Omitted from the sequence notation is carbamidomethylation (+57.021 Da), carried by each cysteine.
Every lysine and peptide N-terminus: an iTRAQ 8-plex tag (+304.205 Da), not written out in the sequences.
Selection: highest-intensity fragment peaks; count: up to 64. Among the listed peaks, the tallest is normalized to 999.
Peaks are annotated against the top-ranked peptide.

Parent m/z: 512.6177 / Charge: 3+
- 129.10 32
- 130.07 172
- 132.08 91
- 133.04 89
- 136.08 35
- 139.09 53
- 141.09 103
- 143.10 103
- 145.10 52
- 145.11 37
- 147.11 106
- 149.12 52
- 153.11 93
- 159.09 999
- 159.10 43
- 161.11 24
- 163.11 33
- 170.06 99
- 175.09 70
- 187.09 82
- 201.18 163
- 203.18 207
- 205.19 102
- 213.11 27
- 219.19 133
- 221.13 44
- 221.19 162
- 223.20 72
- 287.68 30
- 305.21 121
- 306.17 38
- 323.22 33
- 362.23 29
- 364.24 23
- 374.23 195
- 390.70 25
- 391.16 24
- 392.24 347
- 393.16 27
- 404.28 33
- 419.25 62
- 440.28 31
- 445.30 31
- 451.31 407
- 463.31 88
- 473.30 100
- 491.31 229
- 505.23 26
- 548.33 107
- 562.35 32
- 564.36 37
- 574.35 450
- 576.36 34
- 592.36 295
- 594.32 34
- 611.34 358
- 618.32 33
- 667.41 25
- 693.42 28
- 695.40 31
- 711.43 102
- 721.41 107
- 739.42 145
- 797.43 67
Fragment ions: y1 at 451.31, y2 at 611.34, y3 at 797.43, b1 at 392.24, b2 at 491.31, b3 at 592.36, b4 at 739.42, y2-NH3 at 594.32, y3-NH3++ at 390.70, b2-H2O at 473.30, b3-H2O at 574.35, b4-H2O at 721.41, a1 at 364.24, a2 at 463.31, a3 at 564.36, a4 at 711.43, imm C(cam) at 133.04, imm W at 159.09
Possible sequences:
  SVTFWCK (99%)
Chemical formula: C57[13C]14H110N16[15N]2O17S
Calculated mass: 1534.8427 Da
Precursor error: -7.5 ppm
Intensity explained: 55%
Bonds covered: 6 of 6
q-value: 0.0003
Residues the ladder does not order: none

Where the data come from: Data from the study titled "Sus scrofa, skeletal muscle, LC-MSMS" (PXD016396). The sample was prepared from Sus scrofa domesticus. The sample: run type: fraction series; strain: Duroc x Landrace x Large White crossbred; material: longissimus dorsi skeletal muscle; multiplexed diets: control (1.31% lysine), lysine deficiency (0.83% lysine), lysine rescue, pooled reference; fraction: 8. Digestion of the proteins employed trypsin. Instrument: Orbitrap Fusion; fragmentation: HCD.